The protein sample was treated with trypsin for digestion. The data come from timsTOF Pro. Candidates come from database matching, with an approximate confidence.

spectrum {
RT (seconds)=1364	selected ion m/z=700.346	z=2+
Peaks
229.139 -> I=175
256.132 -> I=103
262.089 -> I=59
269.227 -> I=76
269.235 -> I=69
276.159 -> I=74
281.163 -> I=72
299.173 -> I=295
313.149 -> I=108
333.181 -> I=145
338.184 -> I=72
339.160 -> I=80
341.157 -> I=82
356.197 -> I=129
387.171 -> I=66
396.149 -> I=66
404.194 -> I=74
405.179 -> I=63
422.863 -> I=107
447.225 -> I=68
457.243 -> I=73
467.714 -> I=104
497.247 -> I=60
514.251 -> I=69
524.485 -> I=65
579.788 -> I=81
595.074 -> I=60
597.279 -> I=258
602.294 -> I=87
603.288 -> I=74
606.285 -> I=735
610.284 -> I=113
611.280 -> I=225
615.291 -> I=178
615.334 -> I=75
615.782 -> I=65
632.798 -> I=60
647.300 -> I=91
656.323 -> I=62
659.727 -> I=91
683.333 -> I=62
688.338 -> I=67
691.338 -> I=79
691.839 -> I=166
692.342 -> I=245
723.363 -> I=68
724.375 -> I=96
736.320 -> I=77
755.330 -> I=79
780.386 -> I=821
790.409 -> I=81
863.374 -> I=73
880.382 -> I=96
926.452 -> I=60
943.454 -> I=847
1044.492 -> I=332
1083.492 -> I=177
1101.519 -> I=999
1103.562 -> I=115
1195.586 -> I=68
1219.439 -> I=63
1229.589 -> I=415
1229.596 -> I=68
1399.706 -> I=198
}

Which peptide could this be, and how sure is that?
AVQGTYGLNYGEK (0.99)

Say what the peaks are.
276.159: y2; 281.163: b3-18; 299.173: b3; 333.181: y3; 338.184: b4-18; 339.160: b4-17; 356.197: b4; 457.243: b5; 602.294: b6-18; 603.288: b6-17; 606.285: y11-18(2+); 610.284: y5; 615.291: y11(2+); 656.323: y12-17(2+); 691.338: p-18(2+); 691.839: p-17(2+); 692.342: p-17(2+)+i; 723.363: y6; 780.386: y7; 790.409: b8; 943.454: y8; 1044.492: y9; 1083.492: y10-18; 1101.519: y10; 1229.589: y11

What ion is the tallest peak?
m/z 1101.519, ion y10, the last 10 residues (GTYGLNYGEK), charge 1+.